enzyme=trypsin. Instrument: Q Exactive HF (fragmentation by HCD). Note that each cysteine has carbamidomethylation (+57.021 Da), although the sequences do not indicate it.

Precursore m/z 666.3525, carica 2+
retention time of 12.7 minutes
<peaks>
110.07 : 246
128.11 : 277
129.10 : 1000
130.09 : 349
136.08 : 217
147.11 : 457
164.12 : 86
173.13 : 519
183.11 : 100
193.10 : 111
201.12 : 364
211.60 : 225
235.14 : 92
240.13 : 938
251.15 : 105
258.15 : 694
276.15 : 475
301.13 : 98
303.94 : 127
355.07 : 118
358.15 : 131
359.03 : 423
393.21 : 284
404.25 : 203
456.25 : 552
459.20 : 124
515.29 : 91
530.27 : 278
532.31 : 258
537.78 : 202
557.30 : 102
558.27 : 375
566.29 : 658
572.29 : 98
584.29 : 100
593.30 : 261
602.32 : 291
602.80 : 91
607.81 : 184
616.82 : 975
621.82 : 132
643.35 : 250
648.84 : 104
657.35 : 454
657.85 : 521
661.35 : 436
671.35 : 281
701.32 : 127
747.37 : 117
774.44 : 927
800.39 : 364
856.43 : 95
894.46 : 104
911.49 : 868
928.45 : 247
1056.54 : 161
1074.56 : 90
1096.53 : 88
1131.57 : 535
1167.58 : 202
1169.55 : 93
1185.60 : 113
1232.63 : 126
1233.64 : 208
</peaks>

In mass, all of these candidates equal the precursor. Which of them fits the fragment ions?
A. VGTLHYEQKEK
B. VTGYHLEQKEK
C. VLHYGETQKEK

Option B. Tally of matched b and y ions: 16 for A, 23 for B and 11 for C.

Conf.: secure
Ion assignments: 147.11 y(1), 276.15 y(2), 404.25 y(3), 532.31 y(4), 661.35 y(5), 774.44 y(6), 911.49 y(7), 456.25 y(7)^2+, 1074.56 y(8), 537.78 y(8)^2+, 1131.57 y(9), 566.29 y(9)^2+, 1232.63 y(10), 616.82 y(10)^2+, 201.12 b(2), 258.15 b(3), 558.27 b(5), 671.35 b(6), 800.39 b(7), 928.45 b(8), 1056.54 b(9), 1185.60 b(10), 593.30 b(10)^2+, 129.10 y(1)-18, 130.09 y(1)-17, 894.46 y(7)-17, 607.81 y(10)-18^2+, 183.11 b(2)-18, 240.13 b(3)-18, 1167.58 b(10)-18, 584.29 b(10)-18^2+, 173.13 a(2), 530.27 a(5), 643.35 a(6), 657.35 parent-18^2+, 251.15 int. HL, 301.13 int. YH, 358.15 int. GYH, 459.20 int. TGYH, 110.07 imm H, 136.08 imm Y, 657.85 parent-18^2+ 13C